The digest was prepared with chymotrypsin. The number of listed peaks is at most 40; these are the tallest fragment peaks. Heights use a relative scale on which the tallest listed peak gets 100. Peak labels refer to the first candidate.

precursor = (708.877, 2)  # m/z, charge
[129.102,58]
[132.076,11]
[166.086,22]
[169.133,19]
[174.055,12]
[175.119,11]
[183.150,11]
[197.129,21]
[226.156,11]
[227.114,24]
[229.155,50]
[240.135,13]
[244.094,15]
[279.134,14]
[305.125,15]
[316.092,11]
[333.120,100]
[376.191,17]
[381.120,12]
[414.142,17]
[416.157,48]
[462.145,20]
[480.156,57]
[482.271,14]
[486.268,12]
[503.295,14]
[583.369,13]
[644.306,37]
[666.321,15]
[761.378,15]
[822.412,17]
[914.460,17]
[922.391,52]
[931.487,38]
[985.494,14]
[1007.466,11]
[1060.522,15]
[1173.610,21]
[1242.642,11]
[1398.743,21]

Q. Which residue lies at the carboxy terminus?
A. The residue is arginine (R).

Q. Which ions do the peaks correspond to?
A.
mz,ion
175.119,y1 +R
503.295,y5
761.378,y7 +EE
931.487,y9 +GI
1060.522,y10 +E
1173.610,y11 +L
486.268,b4
914.460,b8
985.494,b9 +A
1242.642,b12 +LGS
227.114,b2-NH3

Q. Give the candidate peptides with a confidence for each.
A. SRLEGIEEALGSR (prob. 99%)

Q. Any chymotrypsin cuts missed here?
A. The missed-cleavage count is 2, with no cut after L3 and L10.

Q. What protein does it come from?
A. MICOS complex subunit MIC60-1 (immt-1, Q22505), residues 463 to 475.

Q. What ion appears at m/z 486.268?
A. You are looking at b4 at m/z 486.268, which corresponds to the first 4 residues (SRLE), charge 1+.